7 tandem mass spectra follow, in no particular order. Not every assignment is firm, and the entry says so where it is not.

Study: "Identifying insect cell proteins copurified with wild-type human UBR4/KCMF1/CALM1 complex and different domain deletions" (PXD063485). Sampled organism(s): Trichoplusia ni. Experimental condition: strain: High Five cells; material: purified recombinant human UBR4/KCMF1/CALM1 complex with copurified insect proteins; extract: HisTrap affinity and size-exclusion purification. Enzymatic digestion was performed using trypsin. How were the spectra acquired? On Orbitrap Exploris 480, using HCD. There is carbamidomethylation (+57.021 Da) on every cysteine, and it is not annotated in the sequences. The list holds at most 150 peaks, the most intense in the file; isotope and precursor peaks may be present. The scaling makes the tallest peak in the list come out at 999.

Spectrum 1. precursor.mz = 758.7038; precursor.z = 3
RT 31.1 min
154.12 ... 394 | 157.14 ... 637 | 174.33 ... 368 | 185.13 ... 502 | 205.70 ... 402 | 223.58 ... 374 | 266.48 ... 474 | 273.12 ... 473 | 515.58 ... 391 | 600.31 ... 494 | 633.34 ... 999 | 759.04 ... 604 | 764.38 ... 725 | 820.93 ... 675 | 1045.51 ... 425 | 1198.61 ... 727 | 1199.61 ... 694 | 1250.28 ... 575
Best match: ALDCSSSVKQPSLHMSAAAASR (confidence 0.60)
Interpreted peaks: a2 157.14, b2 185.13, y7 633.34, y8 764.38, y16(2+) 820.93, y12 1198.61, y12 iso1 1199.61

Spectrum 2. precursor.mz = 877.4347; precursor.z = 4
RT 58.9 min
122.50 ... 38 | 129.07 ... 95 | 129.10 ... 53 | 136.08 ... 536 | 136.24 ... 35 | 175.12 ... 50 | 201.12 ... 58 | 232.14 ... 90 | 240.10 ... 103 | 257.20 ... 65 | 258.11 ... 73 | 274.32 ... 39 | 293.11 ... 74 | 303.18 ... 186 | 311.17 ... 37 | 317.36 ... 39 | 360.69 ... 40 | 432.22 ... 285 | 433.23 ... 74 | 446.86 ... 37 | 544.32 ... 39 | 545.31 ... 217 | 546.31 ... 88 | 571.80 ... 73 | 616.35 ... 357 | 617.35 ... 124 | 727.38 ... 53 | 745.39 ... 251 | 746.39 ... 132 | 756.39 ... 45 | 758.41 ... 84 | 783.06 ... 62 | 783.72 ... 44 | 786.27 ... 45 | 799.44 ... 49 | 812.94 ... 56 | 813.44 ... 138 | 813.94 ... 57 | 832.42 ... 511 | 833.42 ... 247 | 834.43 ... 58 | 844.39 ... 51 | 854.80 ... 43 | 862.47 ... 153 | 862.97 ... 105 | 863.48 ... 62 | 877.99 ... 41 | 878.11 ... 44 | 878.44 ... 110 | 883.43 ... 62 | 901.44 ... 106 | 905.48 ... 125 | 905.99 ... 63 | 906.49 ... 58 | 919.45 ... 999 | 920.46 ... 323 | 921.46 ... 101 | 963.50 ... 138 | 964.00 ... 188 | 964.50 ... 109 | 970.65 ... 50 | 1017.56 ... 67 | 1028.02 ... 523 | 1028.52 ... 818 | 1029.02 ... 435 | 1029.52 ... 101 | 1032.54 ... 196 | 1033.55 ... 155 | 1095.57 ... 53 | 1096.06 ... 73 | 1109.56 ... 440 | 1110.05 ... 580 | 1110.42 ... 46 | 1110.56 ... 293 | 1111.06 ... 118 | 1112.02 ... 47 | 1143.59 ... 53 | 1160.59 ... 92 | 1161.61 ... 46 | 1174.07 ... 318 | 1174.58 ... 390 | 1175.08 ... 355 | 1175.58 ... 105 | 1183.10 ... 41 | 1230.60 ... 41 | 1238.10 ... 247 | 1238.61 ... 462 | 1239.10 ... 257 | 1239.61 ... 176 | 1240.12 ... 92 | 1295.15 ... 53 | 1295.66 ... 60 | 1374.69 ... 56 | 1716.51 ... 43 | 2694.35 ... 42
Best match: KKATVDDFPLCVHLVSDEYEQLSSEALEAGR (confidence 0.99)
Elemental formula: C152H240N40O53S | Matched intensity: 85% | Taxon: Trichoplusia ni
Interpreted peaks: int. AG 129.07, b2(2+) 129.10, immonium Y 136.08, y1 175.12, int. TV 201.12, y2 232.14, int. EQ-H2O 240.10, b2 257.20, int. EQ 258.11, int. EY 293.11, y3 303.18, y4 432.22, y4 iso1 433.23, y5 545.31, y5 iso1 546.31, y11-H2O(2+) 571.80, y6 616.35, y6 iso1 617.35, y7-H2O 727.38, y7 745.39, y7 iso1 746.39, b13(2+) 756.39, b7 758.41, b20(3+) 783.06, b14(2+) 812.94, y8 832.42, y8 iso1 833.42, b15(2+) 862.47, b15(2+) iso1 862.97, b15(2+) iso2 863.48, y9-H2O 901.44, b8 905.48, b8 iso1 906.49, y9 919.45, y9 iso1 920.46, y9 iso2 921.46, b17(2+) 963.50, b17(2+) iso1 964.00, b17(2+) iso2 964.50, b18(2+) 1028.02, b18(2+) iso1 1028.52, b18(2+) iso2 1029.02, b18(2+) iso3 1029.52, y10 1032.54, y10 iso1 1033.55, b19(2+) 1109.56, b19(2+) iso1 1110.05, b19(2+) iso2 1110.56, b19(2+) iso3 1111.06, y11 1160.59, b20(2+) 1174.07, b20(2+) iso1 1174.58, b20(2+) iso2 1175.08, b20(2+) iso3 1175.58, b21(2+) 1238.10, b21(2+) iso1 1238.61, b21(2+) iso2 1239.10

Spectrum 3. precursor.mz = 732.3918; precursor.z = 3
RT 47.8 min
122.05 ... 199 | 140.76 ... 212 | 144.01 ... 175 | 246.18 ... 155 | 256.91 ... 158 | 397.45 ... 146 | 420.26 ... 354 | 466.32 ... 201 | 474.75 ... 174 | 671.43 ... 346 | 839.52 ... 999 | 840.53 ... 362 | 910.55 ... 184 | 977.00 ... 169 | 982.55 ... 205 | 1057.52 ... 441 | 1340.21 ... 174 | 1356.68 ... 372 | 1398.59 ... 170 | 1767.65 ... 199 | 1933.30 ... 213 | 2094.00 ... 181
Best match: RPLVATSDCGLDAPAAGALLAR (confidence 0.60)
Interpreted peaks: y9(2+) 420.26, b4 466.32, y7 671.43, y9 839.52, y9 iso1 840.53, y10 910.55, b10 1057.52, b13 1356.68

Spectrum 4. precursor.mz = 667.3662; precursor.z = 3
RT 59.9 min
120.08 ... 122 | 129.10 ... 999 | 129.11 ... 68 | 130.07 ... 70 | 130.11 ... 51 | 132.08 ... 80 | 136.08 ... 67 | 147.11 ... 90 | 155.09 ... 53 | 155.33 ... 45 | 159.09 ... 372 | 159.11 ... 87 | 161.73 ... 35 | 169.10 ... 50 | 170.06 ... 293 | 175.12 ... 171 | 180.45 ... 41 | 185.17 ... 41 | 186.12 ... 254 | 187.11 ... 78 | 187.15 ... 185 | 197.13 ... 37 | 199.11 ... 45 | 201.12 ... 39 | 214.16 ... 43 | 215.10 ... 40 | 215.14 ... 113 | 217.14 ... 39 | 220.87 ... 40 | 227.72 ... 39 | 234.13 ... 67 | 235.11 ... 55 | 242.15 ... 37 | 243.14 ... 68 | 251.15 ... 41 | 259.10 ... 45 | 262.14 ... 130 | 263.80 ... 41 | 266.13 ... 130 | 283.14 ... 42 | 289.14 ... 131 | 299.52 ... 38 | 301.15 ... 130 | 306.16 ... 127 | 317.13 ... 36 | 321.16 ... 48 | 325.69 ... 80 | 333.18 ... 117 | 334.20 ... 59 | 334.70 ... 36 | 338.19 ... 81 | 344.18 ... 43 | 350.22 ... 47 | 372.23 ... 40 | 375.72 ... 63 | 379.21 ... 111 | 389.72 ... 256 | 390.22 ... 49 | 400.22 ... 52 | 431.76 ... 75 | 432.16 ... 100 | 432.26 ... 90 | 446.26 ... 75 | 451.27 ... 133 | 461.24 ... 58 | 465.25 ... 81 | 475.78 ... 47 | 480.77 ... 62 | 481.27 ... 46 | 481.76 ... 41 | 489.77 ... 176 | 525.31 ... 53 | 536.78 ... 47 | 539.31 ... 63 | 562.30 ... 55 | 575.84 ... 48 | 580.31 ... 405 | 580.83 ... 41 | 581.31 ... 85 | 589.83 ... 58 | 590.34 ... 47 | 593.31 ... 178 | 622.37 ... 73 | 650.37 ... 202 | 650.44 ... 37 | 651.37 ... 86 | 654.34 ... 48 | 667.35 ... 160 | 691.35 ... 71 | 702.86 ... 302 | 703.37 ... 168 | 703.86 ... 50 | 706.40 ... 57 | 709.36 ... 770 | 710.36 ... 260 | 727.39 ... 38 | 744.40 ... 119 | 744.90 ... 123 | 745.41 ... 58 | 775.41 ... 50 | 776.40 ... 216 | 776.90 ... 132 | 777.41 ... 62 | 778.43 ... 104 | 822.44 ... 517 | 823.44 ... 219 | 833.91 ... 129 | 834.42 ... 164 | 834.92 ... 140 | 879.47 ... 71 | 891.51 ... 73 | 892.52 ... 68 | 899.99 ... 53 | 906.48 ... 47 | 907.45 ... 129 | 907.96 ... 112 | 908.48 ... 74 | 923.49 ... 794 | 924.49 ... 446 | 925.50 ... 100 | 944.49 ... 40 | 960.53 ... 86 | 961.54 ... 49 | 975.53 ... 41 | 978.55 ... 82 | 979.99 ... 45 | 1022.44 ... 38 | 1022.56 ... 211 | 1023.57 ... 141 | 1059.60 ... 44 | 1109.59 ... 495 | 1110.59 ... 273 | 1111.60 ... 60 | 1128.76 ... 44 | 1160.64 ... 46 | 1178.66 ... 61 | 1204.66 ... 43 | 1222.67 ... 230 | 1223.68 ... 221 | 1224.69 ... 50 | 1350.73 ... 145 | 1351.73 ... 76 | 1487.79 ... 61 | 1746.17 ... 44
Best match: GKDVIHQLSVTLEELYR (confidence 0.99)
Elemental formula: C89H146N24O28 | Matched intensity: 61% | Taxon: Trichoplusia ni
Interpreted peaks: immonium Y 136.08, int. SV-CO 159.11, b2-NH3 169.10, y1 175.12, b2 186.12, int. SV 187.11, int. TL-CO 187.15, int. TL-H2O 197.13, int. LS 201.12, int. QL-CO 214.16, int. DV 215.10, int. TL 215.14, int. QL 242.15, int. LE 243.14, int. IH 251.15, int. EE 259.10, int. HQ 266.13, b3-H2O 283.14, b3 301.15, y2-NH3 321.16, b6(2+) 325.69, y2 338.19, int. TLE 344.18, int. VIH 350.22, a4 372.23, int. IHQ 379.21, b7(2+) 389.72, b7(2+) iso1 390.22, b4 400.22, b8(2+) 446.26, y3 451.27, int. DVIH 465.25, b9-H2O(2+) 480.77, b9-H2O(2+) iso1 481.27, b9(2+) 489.77, b10(2+) 539.31, y4-H2O 562.30, y4 580.31, b11-H2O(2+) 580.83, y4 iso1 581.31, b11(2+) 589.83, b11(2+) iso1 590.34, a6 622.37, b6 650.37, b6 iso1 651.37, y5-H2O 691.35, y5 709.36, y5 iso1 710.36, y12(2+) 744.40, y12(2+) iso1 744.90, y12(2+) iso2 745.41, b14(2+) 775.41, b7 778.43, y6 822.44, y6 iso1 823.44, b8 891.51, b8 iso1 892.52, y7 923.49, y7 iso1 924.49, y7 iso2 925.50, b9-H2O 960.53, b9-H2O iso1 961.54, b9 978.55, y8 1022.56, y8 iso1 1023.57, b10-H2O 1059.60, y9 1109.59, y9 iso1 1110.59, y9 iso2 1111.60, b11-H2O 1160.64, b11 1178.66, y10-H2O 1204.66, y10 1222.67, y10 iso1 1223.68, y11 1350.73, y11 iso1 1351.73, y12 1487.79

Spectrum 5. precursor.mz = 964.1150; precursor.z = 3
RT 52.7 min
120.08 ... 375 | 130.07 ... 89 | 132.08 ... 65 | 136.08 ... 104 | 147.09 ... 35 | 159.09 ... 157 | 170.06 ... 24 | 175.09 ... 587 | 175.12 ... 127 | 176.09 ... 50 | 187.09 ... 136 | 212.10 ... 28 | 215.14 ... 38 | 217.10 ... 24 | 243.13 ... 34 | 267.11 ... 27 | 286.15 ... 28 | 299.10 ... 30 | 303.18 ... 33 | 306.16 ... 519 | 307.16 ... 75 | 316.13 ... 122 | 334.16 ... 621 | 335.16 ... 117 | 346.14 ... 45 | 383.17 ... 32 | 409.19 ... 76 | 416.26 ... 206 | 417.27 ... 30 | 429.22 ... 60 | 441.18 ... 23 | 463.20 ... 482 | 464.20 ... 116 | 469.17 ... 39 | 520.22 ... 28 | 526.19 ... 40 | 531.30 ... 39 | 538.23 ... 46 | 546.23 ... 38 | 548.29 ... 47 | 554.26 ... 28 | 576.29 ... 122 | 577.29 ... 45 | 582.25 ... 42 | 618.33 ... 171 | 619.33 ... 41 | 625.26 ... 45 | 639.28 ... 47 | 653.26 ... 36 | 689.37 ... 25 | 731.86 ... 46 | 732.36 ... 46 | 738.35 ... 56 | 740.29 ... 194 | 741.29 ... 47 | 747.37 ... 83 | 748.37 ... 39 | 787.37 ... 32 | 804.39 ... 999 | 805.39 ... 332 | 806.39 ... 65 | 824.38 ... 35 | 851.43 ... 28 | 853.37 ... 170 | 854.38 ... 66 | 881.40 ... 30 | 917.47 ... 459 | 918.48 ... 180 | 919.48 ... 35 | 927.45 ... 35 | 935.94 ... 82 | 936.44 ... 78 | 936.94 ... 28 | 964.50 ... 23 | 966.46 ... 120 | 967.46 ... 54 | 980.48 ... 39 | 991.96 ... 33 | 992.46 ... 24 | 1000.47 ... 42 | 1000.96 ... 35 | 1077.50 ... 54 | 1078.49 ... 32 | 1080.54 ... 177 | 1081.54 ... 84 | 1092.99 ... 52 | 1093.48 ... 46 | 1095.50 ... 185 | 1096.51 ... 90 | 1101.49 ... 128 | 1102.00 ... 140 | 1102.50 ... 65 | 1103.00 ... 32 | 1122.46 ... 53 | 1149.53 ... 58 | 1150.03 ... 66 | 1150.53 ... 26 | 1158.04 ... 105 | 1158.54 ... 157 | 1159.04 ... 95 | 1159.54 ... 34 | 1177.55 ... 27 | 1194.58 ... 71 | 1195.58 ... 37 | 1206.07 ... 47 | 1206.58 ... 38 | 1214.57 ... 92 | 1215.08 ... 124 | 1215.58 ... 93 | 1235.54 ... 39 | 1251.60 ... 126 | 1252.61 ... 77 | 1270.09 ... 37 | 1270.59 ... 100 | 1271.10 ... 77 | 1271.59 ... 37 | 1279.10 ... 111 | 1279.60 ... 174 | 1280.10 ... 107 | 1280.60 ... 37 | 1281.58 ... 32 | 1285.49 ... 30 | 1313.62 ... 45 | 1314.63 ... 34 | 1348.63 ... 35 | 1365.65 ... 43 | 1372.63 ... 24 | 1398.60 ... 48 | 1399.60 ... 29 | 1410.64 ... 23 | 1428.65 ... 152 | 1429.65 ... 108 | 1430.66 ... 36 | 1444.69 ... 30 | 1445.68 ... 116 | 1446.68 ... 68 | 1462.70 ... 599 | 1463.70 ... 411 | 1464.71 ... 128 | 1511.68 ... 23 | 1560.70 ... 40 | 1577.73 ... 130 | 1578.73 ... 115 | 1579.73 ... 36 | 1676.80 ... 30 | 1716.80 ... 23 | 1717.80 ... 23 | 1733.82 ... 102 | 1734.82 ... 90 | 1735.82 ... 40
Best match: FWEIISDEHGVDPNGNYIGESDLQR (confidence 0.99)
Elemental formula: C127H184N34O44 | Matched intensity: 80% | Taxon: Trichoplusia ni
Interpreted peaks: immonium F 120.08, immonium Y 136.08, immonium W 159.09, y1 175.12, int. PN 212.10, int. EI-CO 215.14, int. EI 243.13, int. EH 267.11, y2-NH3 286.15, y2 303.18, a2 306.16, a2 iso1 307.16, int. WE 316.13, b2 334.16, b2 iso1 335.16, int. PNGN 383.17, int. HGVD 409.19, y3 416.26, y3 iso1 417.27, int. WEI 429.22, b3 463.20, b3 iso1 464.20, int. SDEH 469.17, y4 531.30, int. PNGNY 546.23, a4 548.29, b4 576.29, b4 iso1 577.29, y5 618.33, y5 iso1 619.33, b5 689.37, y13(2+) 731.86, y13(2+) iso1 732.36, y6 747.37, y6 iso1 748.37, y7-NH3 787.37, y7 804.39, y7 iso1 805.39, y7 iso2 806.39, y8 917.47, y8 iso1 918.48, y8 iso2 919.48, y17(2+) 935.94, y17(2+) iso1 936.44, y17(2+) iso2 936.94, y18-NH3(2+) 991.96, y18-NH3(2+) iso1 992.46, y18(2+) 1000.47, y18(2+) iso1 1000.96, y9 1080.54, y9 iso1 1081.54, y20-NH3(2+) 1092.99, y20-NH3(2+) iso1 1093.48, y20(2+) 1101.49, y20(2+) iso1 1102.00, y20(2+) iso2 1102.50, y20(2+) iso3 1103.00, y21-NH3(2+) 1149.53, y21-NH3(2+) iso1 1150.03, y21-NH3(2+) iso2 1150.53, y21(2+) 1158.04, y21(2+) iso1 1158.54, y21(2+) iso2 1159.04, y21(2+) iso3 1159.54, y10-NH3 1177.55, y10 1194.58, y10 iso1 1195.58, y22-NH3(2+) 1206.07, y22-NH3(2+) iso1 1206.58, y22(2+) 1214.57, y22(2+) iso1 1215.08, y22(2+) iso2 1215.58, y11 1251.60, y11 iso1 1252.61, y23-H2O(2+) 1270.09, y23-NH3(2+) 1270.59, y23-NH3(2+) iso1 1271.10, y23-NH3(2+) iso2 1271.59, y23(2+) 1279.10, y23(2+) iso1 1279.60, y23(2+) iso2 1280.10, y23(2+) iso3 1280.60, b11 1313.62, b11 iso1 1314.63, y12-NH3 1348.63, y12 1365.65, b12-H2O 1410.64, b12 1428.65, b12 iso1 1429.65, b12 iso2 1430.66, y13-H2O 1444.69, y13-NH3 1445.68, y13-NH3 iso1 1446.68, y13 1462.70, y13 iso1 1463.70, y13 iso2 1464.71, y14-NH3 1560.70, y14 1577.73, y14 iso1 1578.73, y14 iso2 1579.73, y15 1676.80, y16-NH3 1716.80, y16-NH3 iso1 1717.80, y16 1733.82, y16 iso1 1734.82, y16 iso2 1735.82

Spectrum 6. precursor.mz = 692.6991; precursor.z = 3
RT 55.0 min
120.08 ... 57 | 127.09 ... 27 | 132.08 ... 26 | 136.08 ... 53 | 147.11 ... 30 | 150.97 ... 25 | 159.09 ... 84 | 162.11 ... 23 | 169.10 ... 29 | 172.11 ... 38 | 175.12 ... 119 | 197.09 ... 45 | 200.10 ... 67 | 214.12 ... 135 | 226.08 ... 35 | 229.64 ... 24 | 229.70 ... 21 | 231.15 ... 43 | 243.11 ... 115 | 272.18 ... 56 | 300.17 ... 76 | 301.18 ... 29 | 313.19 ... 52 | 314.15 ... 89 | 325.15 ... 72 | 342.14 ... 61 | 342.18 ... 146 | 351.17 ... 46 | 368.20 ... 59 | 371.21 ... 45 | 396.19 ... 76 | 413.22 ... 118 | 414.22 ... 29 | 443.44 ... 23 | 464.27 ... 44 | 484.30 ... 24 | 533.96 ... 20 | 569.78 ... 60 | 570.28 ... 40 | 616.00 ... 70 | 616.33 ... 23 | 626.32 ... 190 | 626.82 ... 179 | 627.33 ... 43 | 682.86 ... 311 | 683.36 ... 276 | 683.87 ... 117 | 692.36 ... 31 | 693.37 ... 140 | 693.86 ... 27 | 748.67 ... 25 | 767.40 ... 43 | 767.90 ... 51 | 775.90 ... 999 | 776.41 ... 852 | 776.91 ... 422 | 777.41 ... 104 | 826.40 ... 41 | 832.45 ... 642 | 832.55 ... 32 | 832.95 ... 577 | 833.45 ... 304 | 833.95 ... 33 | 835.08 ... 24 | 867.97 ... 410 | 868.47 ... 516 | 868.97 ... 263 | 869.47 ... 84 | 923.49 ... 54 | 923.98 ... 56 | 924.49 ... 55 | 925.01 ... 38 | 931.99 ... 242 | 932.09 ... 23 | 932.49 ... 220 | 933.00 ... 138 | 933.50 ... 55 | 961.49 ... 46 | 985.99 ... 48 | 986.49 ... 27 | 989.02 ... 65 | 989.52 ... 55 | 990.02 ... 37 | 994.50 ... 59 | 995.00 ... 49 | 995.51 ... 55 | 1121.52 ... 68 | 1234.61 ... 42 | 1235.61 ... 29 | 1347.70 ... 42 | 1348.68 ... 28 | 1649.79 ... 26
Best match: VNQAIWLLCTGAREAAFR (confidence 0.99)
Elemental formula: C92H146N28O25S | Matched intensity: 86%
Interpreted peaks: immonium F 120.08, immonium W 159.09, int. QA-CO 172.11, y1 175.12, b2-NH3 197.09, int. QA 200.10, b2 214.12, int. NQ 243.11, int. IW-CO 272.18, int. IW 300.17, int. IW iso1 301.18, int. QAI 313.19, int. NQA 314.15, b3-NH3 325.15, b3 342.18, int. AIW 371.21, b4-NH3 396.19, b4 413.22, b4 iso1 414.22, y4 464.27, y10(2+) 569.78, y10(2+) iso1 570.28, y11(2+) 626.32, y11(2+) iso1 626.82, y11(2+) iso2 627.33, y12(2+) 682.86, y12(2+) iso1 683.36, y12(2+) iso2 683.87, y13-NH3(2+) 767.40, y13-NH3(2+) iso1 767.90, y13(2+) 775.90, y13(2+) iso1 776.41, y13(2+) iso2 776.91, y13(2+) iso3 777.41, y14(2+) 832.45, y14(2+) iso1 832.95, y14(2+) iso2 833.45, y14(2+) iso3 833.95, y15(2+) 867.97, y15(2+) iso1 868.47, y15(2+) iso2 868.97, y15(2+) iso3 869.47, y16-NH3(2+) 923.49, y16(2+) 931.99, y16(2+) iso1 932.49, y16(2+) iso2 933.00, y16(2+) iso3 933.50, y9-NH3 961.49, y17(2+) 989.02, y17(2+) iso1 989.52, y17(2+) iso2 990.02, y10-NH3 1121.52, y11-NH3 1234.61, y11-NH3 iso1 1235.61, y12-NH3 1347.70

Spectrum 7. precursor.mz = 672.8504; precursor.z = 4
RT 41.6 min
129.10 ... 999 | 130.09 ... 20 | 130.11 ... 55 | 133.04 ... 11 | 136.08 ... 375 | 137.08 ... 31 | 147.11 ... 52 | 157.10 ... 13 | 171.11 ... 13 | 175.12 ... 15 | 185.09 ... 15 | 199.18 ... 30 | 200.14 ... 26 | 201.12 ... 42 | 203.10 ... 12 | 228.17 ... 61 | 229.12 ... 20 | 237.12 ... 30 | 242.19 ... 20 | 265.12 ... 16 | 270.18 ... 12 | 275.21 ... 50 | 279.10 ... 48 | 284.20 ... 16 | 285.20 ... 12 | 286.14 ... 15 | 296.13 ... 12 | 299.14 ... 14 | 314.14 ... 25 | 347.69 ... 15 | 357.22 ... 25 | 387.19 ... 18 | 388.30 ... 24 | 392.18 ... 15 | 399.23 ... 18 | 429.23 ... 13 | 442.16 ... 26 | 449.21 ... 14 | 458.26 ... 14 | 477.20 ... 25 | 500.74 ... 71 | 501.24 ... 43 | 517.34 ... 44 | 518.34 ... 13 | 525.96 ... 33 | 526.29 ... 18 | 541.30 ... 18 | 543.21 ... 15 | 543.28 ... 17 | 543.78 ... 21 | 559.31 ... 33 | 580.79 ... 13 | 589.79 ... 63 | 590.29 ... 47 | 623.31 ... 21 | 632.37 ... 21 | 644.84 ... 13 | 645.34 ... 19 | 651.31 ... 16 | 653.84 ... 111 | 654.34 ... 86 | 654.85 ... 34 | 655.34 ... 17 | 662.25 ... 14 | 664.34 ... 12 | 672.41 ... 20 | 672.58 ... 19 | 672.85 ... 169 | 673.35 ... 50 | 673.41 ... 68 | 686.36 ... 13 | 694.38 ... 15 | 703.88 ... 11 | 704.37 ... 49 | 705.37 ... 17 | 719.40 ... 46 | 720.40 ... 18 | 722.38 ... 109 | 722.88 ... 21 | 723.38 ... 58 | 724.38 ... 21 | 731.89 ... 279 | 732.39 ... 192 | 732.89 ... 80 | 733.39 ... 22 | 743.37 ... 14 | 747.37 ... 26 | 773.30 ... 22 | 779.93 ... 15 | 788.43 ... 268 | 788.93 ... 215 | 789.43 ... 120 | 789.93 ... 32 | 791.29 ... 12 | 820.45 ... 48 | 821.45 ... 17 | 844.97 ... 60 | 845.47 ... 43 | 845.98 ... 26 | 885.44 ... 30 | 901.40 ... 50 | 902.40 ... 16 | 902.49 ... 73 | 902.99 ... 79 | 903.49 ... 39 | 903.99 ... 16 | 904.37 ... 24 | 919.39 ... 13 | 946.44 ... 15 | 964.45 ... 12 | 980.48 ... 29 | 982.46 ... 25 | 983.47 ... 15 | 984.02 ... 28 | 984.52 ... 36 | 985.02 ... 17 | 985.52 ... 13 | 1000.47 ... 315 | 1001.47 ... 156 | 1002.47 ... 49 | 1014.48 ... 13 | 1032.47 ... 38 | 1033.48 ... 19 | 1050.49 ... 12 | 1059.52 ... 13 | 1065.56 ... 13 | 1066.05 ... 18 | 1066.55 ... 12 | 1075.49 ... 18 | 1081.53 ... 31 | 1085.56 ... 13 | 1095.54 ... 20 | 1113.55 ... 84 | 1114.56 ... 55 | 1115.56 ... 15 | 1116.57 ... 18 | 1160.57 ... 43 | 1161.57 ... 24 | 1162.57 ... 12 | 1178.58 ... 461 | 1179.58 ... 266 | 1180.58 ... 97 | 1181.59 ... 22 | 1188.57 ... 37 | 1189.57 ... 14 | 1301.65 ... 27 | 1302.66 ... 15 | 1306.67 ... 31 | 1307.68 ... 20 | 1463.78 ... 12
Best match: VKETTYYDILGVKPTCTSDELKK (confidence 0.99)
Elemental formula: C119H194N28O40S | Matched intensity: 88% | Taxon: Trichoplusia ni
Interpreted peaks: y1-H2O 129.10, y1-NH3 130.09, y1-H2O iso1 130.11, immonium C(cam) 133.04, immonium Y 136.08, immonium Y iso1 137.08, y1 147.11, int. GV 157.10, int. LG 171.11, int. TT-H2O 185.09, int. DI-CO 201.12, int. TT 203.10, b2 228.17, int. DI 229.12, int. TY-CO 237.12, int. LK 242.19, int. TY 265.12, int. LGV 270.18, y2 275.21, int. YD 279.10, int. ILG 284.20, int. GVK 285.20, b3 357.22, y3 388.30, int. YDI 392.18, int. DILG 399.23, int. YYD 442.16, b4 458.26, b8(2+) 500.74, b8(2+) iso1 501.24, y4 517.34, y4 iso1 518.34, y14(3+) 525.96, y14(3+) iso1 526.29, b5-H2O 541.30, int. TYYD 543.21, b5 559.31, y10-H2O(2+) 580.79, y10(2+) 589.79, y10(2+) iso1 590.29, y5 632.37, y11-H2O(2+) 644.84, y11-H2O(2+) iso1 645.34, y11(2+) 653.84, y11(2+) iso1 654.34, y11(2+) iso2 654.85, y11(2+) iso3 655.34, int. PTCTSD 662.25, precursor(4+) 672.85, a6 694.38, b6-H2O 704.37, b6-H2O iso1 705.37, y6 719.40, y6 iso1 720.40, b6 722.38, b6 iso1 723.38, b6 iso2 724.38, y13(2+) 731.89, y13(2+) iso1 732.39, y13(2+) iso2 732.89, y13(2+) iso3 733.39, y14(2+) 788.43, y14(2+) iso1 788.93, y14(2+) iso2 789.43, y14(2+) iso3 789.93, y7 820.45, y7 iso1 821.45, y15(2+) 844.97, y15(2+) iso1 845.47, y15(2+) iso2 845.98, b7 885.44, y16(2+) 902.49, y16(2+) iso1 902.99, y16(2+) iso2 903.49, y16(2+) iso3 903.99, y8 980.48, b8-H2O 982.46, b8-H2O iso1 983.47, y17(2+) 984.02, y17(2+) iso1 984.52, y17(2+) iso2 985.02, y17(2+) iso3 985.52, b8 1000.47, b8 iso1 1001.47, b8 iso2 1002.47, y18(2+) 1065.56, y18(2+) iso1 1066.05, y18(2+) iso2 1066.55, y9 1081.53, a9 1085.56, b9-H2O 1095.54, b9 1113.55, b9 iso1 1114.56, b9 iso2 1115.56, b9 iso3 1116.57, y10-H2O 1160.57, y10-H2O iso1 1161.57, y10-H2O iso2 1162.57, y10 1178.58, y10 iso1 1179.58, y10 iso2 1180.58, y10 iso3 1181.59, y11 1306.67, y11 iso1 1307.68